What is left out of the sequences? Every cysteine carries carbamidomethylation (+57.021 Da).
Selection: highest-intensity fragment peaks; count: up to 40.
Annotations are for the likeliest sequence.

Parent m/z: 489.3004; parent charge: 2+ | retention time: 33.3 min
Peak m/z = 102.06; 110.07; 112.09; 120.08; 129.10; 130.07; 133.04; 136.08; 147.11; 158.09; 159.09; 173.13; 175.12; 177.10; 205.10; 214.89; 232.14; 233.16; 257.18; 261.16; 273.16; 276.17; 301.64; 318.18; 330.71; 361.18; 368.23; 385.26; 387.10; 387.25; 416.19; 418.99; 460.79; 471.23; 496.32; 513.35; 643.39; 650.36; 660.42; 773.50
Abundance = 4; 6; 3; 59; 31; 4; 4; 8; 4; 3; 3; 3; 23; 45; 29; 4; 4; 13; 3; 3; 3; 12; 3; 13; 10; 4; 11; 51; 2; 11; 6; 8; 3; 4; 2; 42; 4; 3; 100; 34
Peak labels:
* 175.12 = y1 +R
* 385.26 = y3 +PL
* 513.35 = y4 +K
* 257.18 = y4^2
* 660.42 = y5 +F
* 330.71 = y5^2
* 773.50 = y6 +I
* 387.25 = y6^2
* 460.79 = y7^2 +F
* 205.10 = b2 +GF
* 318.18 = b3 +I
* 158.09 = y1-17
* 368.23 = y3-17
* 496.32 = y4-17
* 643.39 = y5-17
* 177.10 = a2
* 233.16 = internal FI-28
* 261.16 = internal FI
* 276.17 = internal FK
* 112.09 = imm(R-17)
* 120.08 = imm(F)
Possible peptides: {"GFIFKPLR": "99%"}
Molecular formula: C49H76N12O9
Theoretical neutral mass: 976.5858 Da
Share of listed intensity explained: 81%
Cleavages seen: 6 of 7
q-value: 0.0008
Residues whose order the peaks leave open: P6-L7

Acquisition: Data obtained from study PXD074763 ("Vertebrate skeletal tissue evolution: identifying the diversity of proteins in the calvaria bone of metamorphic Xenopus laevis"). This one is from Xenopus laevis. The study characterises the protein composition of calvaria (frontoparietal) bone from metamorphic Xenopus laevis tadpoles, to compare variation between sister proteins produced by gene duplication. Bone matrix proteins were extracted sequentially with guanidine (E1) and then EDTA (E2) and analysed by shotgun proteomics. Proteins were cut into peptides with trypsin. Acquired on Q Exactive HF-X with HCD.